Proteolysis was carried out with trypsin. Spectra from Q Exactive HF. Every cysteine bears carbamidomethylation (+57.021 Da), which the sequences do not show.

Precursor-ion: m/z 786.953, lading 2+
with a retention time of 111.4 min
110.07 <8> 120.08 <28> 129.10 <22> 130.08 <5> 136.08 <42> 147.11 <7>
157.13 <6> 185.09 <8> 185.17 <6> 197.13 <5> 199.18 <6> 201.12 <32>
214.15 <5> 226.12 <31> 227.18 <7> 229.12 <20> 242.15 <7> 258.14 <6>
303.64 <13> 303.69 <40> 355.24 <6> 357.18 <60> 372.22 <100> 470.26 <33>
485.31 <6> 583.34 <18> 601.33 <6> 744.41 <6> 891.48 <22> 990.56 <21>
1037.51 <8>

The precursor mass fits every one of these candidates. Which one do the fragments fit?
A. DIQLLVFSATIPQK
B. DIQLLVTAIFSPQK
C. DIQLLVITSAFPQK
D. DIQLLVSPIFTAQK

The answer is A. Matches (b and y ions) = 10 for A, 8 for B, 8 for C and 7 for D.

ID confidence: 99%
Peak labels: {"147.11": "y(1)", "372.22": "y(3)", "485.31": "y(4)", "744.41": "y(7)", "891.48": "y(8)", "990.56": "y(9)", "229.12": "b(2)", "357.18": "b(3)", "470.26": "b(4)", "583.34": "b(5)", "129.10": "y(1)-H2O", "130.08": "y(1)-NH3", "258.14": "y(2)-NH3", "201.12": "a(2)", "199.18": "internal LL-CO", "214.15": "internal IQ-CO", "226.12": "internal PQ", "227.18": "internal LL", "242.15": "internal IQ", "120.08": "immonium F"}